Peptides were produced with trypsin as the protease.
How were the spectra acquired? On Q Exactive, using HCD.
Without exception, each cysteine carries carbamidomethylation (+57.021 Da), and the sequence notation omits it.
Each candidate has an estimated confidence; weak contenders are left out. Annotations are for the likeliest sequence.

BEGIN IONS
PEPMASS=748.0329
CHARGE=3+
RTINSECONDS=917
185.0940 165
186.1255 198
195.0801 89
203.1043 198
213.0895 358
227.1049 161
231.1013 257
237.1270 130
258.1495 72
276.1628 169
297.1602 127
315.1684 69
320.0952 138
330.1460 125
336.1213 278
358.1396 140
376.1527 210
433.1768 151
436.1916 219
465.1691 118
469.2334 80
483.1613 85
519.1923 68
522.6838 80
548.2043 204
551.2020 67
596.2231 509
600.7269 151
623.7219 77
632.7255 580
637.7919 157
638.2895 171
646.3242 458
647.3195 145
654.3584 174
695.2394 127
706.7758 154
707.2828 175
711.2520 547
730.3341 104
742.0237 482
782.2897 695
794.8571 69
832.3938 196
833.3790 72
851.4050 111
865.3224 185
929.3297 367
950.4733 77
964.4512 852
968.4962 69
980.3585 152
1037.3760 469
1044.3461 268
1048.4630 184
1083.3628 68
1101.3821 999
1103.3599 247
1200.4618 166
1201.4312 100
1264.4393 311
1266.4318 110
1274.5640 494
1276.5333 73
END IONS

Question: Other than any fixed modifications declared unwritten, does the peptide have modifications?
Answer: No modifications to list.

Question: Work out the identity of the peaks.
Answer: y3(2+) 203.1043 | y2 276.1628 | b3-H2O 297.1602 | b3 315.1684 | int. PEIE 469.2334 | y12(2+) 637.7919 | y12(2+) isotope 638.2895 | y6 646.3242 | b6 654.3584 | y14(2+) 730.3341 | parent-H2O(3+) 742.0237 | y15(2+) 794.8571 | y8 832.3938 | y16(2+) 851.4050 | y18(2+) 964.4512 | b9 968.4962 | y10 1048.4630 | y12 1274.5640

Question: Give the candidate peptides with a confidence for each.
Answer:
1. EGKPEIEGKPESEGEPGSETR | 99%

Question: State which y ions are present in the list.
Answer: y2, y3, y6, y8, y10, y12, y14, y15, y16 and y18.

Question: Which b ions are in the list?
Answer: b3, b6 and b9.

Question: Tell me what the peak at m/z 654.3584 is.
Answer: That peak, m/z 654.3584, is b6: the first 6 residues (EGKPEI), charge 1+.